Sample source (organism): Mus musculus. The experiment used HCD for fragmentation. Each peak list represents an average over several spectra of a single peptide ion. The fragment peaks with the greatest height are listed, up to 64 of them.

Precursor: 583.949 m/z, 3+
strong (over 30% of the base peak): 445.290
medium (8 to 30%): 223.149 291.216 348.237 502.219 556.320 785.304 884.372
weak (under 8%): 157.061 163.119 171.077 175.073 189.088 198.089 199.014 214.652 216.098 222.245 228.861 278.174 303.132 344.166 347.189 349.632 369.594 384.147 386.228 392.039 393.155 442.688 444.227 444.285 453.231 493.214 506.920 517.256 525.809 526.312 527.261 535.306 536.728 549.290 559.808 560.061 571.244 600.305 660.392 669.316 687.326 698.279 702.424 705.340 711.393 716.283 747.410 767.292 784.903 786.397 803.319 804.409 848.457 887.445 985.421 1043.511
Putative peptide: (itraq4)-AMS(ph)TTSVTSSQPGK(itraq4) (70%) or (itraq4)-AMST(ph)TSVTSSQPGK(itraq4) (20%)
From protein: Drebrin-like protein (Dbnl, Q62418)
Residues: 275-288
Protein's organism: Mus musculus
Peak assignments (first sequence): SS-H2O internal (157.06), TS-H2O internal (171.08), SS internal (175.07), TS internal (189.09), SQ-H2O internal (198.09), SQ internal (216.10), y3^2+ (223.15), y1 (291.22), SSQ internal (303.13), b2 (347.19), y2 (348.24), y3 (445.29), b4-H3PO4 (517.26), y4-NH3 (556.32), b5-H2O (698.28), b6-H3PO4 (705.34), b5 (716.28), y6 (747.41), b6-H2O (785.30), b6 (803.32), b7-H3PO4 (804.41), y7 (848.46), b7-H2O (884.37), b8-H2O (985.42)